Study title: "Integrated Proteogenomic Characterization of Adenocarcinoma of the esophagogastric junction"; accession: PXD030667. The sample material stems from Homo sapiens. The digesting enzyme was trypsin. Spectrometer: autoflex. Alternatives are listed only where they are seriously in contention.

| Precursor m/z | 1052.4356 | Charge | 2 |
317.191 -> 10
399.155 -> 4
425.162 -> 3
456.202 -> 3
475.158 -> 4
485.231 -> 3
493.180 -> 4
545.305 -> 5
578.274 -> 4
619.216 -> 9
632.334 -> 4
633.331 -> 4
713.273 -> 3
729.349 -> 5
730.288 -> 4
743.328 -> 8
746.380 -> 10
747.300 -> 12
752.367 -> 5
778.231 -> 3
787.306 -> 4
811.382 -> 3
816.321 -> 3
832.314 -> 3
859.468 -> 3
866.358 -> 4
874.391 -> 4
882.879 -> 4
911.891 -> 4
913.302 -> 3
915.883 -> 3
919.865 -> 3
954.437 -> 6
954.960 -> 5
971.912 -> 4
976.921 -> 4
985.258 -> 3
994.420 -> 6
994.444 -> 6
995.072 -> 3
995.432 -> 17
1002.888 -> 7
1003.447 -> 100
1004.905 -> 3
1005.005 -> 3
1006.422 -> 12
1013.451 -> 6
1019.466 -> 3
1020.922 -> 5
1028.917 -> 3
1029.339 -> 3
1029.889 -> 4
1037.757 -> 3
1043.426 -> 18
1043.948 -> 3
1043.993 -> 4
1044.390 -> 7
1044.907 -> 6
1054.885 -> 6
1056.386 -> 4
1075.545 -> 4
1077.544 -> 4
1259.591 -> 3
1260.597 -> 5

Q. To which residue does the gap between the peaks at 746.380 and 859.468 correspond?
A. The two peaks differ by 113.088; this matches leucine or isoleucine (L/I), residue mass 113.084.

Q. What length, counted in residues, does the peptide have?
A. The peptide has 19 residues.

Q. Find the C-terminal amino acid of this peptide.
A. R (arginine).

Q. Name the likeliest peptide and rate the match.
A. SGNNMDKS(+79.97)DSELNSEVAAR
Certainty: high, 98%

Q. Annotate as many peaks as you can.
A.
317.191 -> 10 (y3)
399.155 -> 4 (?)
425.162 -> 3 (?)
456.202 -> 3 (?)
475.158 -> 4 (internal NNMD)
485.231 -> 3 (?)
493.180 -> 4 (?)
545.305 -> 5 (y5)
578.274 -> 4 (?)
619.216 -> 9 (b6)
632.334 -> 4 (y6)
633.331 -> 4 (?)
713.273 -> 3 (?)
729.349 -> 5 (y7-NH3)
730.288 -> 4 (b7-NH3)
743.328 -> 8 (y13(2+))
746.380 -> 10 (y7)
747.300 -> 12 (b7)
752.367 -> 5 (?)
778.231 -> 3 (?)
787.306 -> 4 (?)
811.382 -> 3 (?)
816.321 -> 3 (b8-H3PO4)
832.314 -> 3 (?)
859.468 -> 3 (y8)
866.358 -> 4 (y15(2+))
874.391 -> 4 (y16-H3PO4(2+))
882.879 -> 4 (?)
911.891 -> 4 (?)
913.302 -> 3 (?)
915.883 -> 3 (?)
919.865 -> 3 (?)
954.437 -> 6 (?)
954.960 -> 5 (?)
971.912 -> 4 (y17-NH3(2+))
976.921 -> 4 (?)
985.258 -> 3 (?)
994.420 -> 6 (?)
994.444 -> 6 (?)
995.072 -> 3 (?)
995.432 -> 17 (?)
1002.888 -> 7 (?)
1003.447 -> 100 (precursor-H3PO4(2+))
1004.905 -> 3 (?)
1005.005 -> 3 (?)
1006.422 -> 12 (?)
1013.451 -> 6 (?)
1019.466 -> 3 (?)
1020.922 -> 5 (?)
1028.917 -> 3 (?)
1029.339 -> 3 (b9)
1029.889 -> 4 (?)
1037.757 -> 3 (?)
1043.426 -> 18 (precursor-H2O(2+))
1043.948 -> 3 (?)
1043.993 -> 4 (?)
1044.390 -> 7 (?)
1044.907 -> 6 (?)
1054.885 -> 6 (?)
1056.386 -> 4 (?)
1075.545 -> 4 (y10)
1077.544 -> 4 (?)
1259.591 -> 3 (y12-H3PO4)
1260.597 -> 5 (?)

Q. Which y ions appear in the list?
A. y3, y5, y6, y7, y8, y10, y13 and y15.

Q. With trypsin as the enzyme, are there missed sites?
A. 1 missed, following K7.

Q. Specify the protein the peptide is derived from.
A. Plasma membrane ascorbate-dependent reductase CYBRD1 (CYBRD1, Q53TN4), residues 253 to 271.